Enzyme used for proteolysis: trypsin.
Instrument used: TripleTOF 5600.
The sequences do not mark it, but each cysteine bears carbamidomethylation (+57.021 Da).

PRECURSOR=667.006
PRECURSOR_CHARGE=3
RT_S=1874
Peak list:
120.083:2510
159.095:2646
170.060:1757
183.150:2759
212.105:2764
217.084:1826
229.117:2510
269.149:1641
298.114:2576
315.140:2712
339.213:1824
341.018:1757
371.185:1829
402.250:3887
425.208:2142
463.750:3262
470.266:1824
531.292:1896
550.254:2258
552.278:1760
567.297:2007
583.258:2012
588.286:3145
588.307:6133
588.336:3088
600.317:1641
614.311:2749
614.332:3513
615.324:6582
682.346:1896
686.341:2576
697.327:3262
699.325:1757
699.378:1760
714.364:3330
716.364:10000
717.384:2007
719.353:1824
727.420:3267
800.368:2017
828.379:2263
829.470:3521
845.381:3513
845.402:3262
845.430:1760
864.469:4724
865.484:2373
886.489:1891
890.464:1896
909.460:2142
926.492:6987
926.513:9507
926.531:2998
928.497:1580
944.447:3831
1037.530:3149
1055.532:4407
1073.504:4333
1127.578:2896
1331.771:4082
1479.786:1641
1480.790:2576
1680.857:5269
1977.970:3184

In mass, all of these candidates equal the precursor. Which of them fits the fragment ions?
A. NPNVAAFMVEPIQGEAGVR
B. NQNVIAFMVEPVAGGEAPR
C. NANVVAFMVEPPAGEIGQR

Option A: NPNVAAFMVEPIQGEAGVR. b and y ion matches: 14 for A, 0 for B and 1 for C.

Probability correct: 0.99
What each peak is:
mz,ion
402.250,y4
531.292,y5 +E
588.307,y6 +G
716.364,y7 +Q
926.513,y9 +PI
463.750,y9++
1055.532,y10 +E
212.105,b2 +NP
425.208,b4 +NV
567.297,b6 +AA
714.364,b7 +F
845.402,b8 +M
944.447,b9 +V
1073.504,b10 +E
1037.530,y10-H2O
550.254,b6-NH3
697.327,b7-NH3
828.379,b8-NH3
600.317,int(PNVAAF)
120.083,immonium F